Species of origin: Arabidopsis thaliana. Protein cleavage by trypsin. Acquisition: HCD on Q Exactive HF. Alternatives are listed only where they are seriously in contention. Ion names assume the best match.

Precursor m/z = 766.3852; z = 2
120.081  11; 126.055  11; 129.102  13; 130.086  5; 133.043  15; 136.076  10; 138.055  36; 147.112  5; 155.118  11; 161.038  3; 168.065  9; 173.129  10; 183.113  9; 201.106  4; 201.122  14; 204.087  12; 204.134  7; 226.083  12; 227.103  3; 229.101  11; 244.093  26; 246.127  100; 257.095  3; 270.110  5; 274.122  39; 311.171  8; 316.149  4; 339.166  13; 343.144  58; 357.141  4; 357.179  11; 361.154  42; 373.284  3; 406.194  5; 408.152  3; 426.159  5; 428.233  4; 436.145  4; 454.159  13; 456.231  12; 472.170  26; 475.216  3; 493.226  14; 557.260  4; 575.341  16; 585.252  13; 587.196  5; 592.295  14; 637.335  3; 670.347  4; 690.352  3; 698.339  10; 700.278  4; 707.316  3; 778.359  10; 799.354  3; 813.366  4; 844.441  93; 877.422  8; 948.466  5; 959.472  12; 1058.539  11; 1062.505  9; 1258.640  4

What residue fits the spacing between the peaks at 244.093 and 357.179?
The interval measures 113.086 and matches leucine or isoleucine (L/I), residue mass 113.084.

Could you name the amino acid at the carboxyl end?
K, that is, lysine.

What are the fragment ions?
147.11,y1+ +K
204.13,y2+ +G
406.19,y4+ +SD
493.23,y5+ +S
592.30,y6+ +V
707.32,y7+ +D
778.36,y8+ +A
877.42,y9+ +V
948.47,y10+ +A
1062.51,y11+ +N
244.09,b2+ +EN
357.18,b3+ +L
129.10,y1-H2O+
130.09,y1-NH3+
475.22,y5-H2O+
226.08,b2-H2O+
339.17,b3-H2O+
637.34,b6-H2O+

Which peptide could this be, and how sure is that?
ENLLNAVADVSSDGK, 99%

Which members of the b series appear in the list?
b2 and b3.

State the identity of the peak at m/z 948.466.
That peak, m/z 948.466, is y10+: the last 10 residues (AVADVSSDGK), charge 1+.

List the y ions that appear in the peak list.
y1, y2, y4, y5, y6, y7, y8, y9, y10 and y11.

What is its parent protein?
Acyl-coenzyme A oxidase 3, peroxisomal (ACX3, P0CZ23), residues 299 to 313 (other genes whose proteins hold it: 2).